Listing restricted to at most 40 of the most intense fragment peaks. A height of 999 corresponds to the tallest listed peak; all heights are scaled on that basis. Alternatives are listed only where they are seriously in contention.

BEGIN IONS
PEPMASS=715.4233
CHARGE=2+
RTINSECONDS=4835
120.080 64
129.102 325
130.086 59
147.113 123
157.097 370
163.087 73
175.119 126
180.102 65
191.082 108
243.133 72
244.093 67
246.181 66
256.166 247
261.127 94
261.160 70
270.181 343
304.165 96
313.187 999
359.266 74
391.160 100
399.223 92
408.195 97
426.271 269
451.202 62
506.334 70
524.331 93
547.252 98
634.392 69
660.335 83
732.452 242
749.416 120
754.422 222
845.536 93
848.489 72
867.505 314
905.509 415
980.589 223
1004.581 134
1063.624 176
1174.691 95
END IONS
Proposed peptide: (+43.01)-IVGLVGVDQFLVK [secure]
Molecular formula: C67H112N16O18 | Monoisotopic mass: 1428.8341 Da | Precursor mass error: -1.4 ppm | Share of listed intensity explained: 63% | Bonds covered: 12 of 12 | Species: Homo sapiens | Precursor neutral mass: 1428.832 Da | Residues the ladder does not order: none
Peak annotations: b3 313.19, y8 905.51, b1 157.10, int VGL 270.18, a1 129.10, b4 426.27, b2 256.17, y9 1004.58, y1 147.11, y6 749.42, int DQF 391.16, y11 1174.69, y3 359.27, y7 848.49, y4 506.33, int FL 261.16, y5 634.39, int DQ 244.09, y2 246.18, F immonium 120.08, y1-NH3 130.09

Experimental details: The sample derives from Homo sapiens. The sample: clinical group: histologically normal; time: adult; material: CD4+ T cells; extract: basic reversed-phase peptide fractionation; method: basic reversed-phase fractionation, LTQ Orbitrap Elite; fraction: 03. The experiment used HCD for fragmentation.